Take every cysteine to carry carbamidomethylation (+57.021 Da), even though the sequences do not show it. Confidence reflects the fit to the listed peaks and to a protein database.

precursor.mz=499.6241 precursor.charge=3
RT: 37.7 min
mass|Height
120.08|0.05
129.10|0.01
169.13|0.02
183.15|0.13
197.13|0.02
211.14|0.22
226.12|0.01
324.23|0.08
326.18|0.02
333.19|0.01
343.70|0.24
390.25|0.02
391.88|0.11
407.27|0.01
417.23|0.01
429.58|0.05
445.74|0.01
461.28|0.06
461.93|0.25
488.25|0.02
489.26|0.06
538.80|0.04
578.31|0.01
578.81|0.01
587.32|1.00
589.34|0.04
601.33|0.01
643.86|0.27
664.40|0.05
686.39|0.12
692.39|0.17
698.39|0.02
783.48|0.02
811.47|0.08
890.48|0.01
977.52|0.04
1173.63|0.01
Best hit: LPLPVSGFPQASRK
Match probability: 0.99
PTMs: none; Formula: C69H113N19O18; Precursor mass error: -0.4 ppm; Explained intensity: 98%; Order not shown by the fragments: S12-K14
Fragment assignments:
mz,ion
120.08,F immonium
129.10,y1-H2O
169.13,int. PV-CO
183.15,a2
197.13,int. PV
211.14,b2
226.12,int. PQ
324.23,b3
343.70,y6++
390.25,y3
391.88,y11+++
407.27,int. PLPV
417.23,y7++
429.58,y12+++
445.74,y8++
461.28,y4
461.93,y13+++
488.25,int. PVSGF
489.26,y9++
538.80,y10++
578.31,y11-H2O++
578.81,y11-NH3++
587.32,y11++
589.34,y5
643.86,y12++
664.40,b7
686.39,y6
692.39,y13++
783.48,a8
811.47,b8
890.48,y8
977.52,y9
1173.63,y11

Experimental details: Conditions of this sample: run type: standard. Method used for fragmentation: HCD. No biological sample was used; the peptides were synthesised.